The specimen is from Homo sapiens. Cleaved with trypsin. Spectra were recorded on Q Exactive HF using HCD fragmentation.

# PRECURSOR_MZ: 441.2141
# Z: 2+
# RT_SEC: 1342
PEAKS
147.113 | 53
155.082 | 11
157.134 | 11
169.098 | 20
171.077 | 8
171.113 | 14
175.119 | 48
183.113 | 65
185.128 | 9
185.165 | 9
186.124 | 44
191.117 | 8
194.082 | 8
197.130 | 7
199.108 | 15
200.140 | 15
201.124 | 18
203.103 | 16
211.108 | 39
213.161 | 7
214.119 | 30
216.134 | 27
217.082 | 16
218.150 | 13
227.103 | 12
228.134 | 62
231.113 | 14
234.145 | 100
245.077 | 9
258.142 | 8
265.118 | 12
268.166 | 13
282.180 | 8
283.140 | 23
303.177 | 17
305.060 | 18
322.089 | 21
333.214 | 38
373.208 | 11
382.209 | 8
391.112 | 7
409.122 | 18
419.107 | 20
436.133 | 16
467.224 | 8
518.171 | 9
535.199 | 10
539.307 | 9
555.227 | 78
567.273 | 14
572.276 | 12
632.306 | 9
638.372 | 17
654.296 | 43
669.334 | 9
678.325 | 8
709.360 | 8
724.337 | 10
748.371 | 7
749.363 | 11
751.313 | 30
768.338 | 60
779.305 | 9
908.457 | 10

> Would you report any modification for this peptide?
Yes, the peptide carries cysteinylation on C4.

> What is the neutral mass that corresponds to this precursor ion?
880.414 Da, where the mass equals 2 times (m/z − 1.00728).

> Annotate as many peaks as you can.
{"147.113": "y1", "186.124": "int(NV-CO)", "200.140": "a2", "211.108": "b2-NH3", "214.119": "int(NV)", "216.134": "y2-H2O", "228.134": "b2", "234.145": "y2", "322.089": "int(VC(cys))", "333.214": "y3", "391.112": "int(C(cys)VS-H2O)", "409.122": "int(C(cys)VS)", "436.133": "int(NVC(cys))", "535.199": "int(NVC(cys)V)", "555.227": "y4", "654.296": "y5", "751.313": "y6-NH3", "768.338": "y6"}

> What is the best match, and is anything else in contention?
LNVC(cys)VSK
Certainty: very likely, 90%

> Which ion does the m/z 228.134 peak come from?
m/z 228.134, ion b2, the first 2 residues (LN), charge 1+.